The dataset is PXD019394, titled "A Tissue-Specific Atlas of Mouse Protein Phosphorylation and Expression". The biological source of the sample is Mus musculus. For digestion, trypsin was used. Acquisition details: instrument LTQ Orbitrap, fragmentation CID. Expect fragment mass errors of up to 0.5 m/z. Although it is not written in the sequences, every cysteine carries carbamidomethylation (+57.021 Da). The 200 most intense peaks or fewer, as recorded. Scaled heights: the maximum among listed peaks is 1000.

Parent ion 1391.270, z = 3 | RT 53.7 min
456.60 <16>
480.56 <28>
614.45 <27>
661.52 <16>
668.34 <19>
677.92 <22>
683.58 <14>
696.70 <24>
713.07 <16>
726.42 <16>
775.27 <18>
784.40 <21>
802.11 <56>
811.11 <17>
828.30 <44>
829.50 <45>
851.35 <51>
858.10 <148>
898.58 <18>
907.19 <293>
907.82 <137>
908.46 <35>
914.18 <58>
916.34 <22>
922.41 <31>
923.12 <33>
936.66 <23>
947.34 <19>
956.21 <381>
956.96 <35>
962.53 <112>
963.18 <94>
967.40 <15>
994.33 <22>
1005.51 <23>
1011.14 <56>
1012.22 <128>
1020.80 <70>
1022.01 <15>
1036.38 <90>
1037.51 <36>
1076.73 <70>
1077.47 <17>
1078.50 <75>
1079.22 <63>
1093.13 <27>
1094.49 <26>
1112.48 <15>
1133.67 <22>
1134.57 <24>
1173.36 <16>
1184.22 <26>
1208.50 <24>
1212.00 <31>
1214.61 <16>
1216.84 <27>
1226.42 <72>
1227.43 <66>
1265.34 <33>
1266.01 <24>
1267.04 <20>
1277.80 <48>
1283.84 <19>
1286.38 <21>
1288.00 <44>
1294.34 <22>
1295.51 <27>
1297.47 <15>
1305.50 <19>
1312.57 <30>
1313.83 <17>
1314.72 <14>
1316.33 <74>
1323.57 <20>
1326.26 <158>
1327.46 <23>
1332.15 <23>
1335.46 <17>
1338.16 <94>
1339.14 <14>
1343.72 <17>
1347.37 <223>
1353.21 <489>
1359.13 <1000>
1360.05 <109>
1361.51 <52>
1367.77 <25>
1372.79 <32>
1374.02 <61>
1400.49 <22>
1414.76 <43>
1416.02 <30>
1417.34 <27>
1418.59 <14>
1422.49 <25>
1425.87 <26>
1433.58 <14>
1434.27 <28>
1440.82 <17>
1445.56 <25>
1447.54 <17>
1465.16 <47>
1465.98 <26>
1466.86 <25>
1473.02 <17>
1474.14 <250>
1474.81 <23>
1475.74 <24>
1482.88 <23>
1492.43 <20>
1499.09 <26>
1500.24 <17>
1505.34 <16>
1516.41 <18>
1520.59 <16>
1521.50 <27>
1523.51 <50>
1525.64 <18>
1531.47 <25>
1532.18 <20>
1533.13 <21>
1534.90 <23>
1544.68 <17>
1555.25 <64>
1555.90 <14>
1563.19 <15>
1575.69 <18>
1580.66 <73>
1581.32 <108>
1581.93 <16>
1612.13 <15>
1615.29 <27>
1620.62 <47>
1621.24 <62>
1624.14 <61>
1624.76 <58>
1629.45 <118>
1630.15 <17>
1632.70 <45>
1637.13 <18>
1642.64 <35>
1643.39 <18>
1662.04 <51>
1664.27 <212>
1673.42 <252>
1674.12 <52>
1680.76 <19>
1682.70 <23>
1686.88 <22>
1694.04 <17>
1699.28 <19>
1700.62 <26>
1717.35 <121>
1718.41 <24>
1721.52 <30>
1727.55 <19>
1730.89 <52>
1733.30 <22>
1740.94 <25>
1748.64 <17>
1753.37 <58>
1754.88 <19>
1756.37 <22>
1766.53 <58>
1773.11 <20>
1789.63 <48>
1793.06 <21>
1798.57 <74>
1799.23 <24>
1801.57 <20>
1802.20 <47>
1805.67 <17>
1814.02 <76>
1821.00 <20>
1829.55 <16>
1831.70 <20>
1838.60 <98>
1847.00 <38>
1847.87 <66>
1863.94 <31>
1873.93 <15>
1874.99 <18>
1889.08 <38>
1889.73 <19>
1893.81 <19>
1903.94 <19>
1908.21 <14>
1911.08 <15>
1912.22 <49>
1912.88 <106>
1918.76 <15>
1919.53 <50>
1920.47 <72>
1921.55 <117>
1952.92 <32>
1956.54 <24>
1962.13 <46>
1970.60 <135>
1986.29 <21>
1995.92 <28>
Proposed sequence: LLSQEAADSPVDSGQGSFETLEPLS(ph)ERDS(ph)DEEIFVSK
Estimated confidence: 50%
Close rivals: LLSQEAADSPVDSGQGSFETLEPLSERDS(ph)DEEIFVS(ph)K, 20%; LLSQEAADSPVDSGQGSFETLEPLS(ph)ERDSDEEIFVS(ph)K, 15%
Localization is not certain.
From protein: Claspin (Clspn, Q80YR7)
Position in protein: 18-54
Identified fragments (top candidate):
1700.62 → y13
907.82 → y14++ +L
956.21 → y15++ +P
1629.45 → y28++
828.30 → b8
1642.64 → b17
1624.76 → b17-H2O
1838.60 → b33-NH3++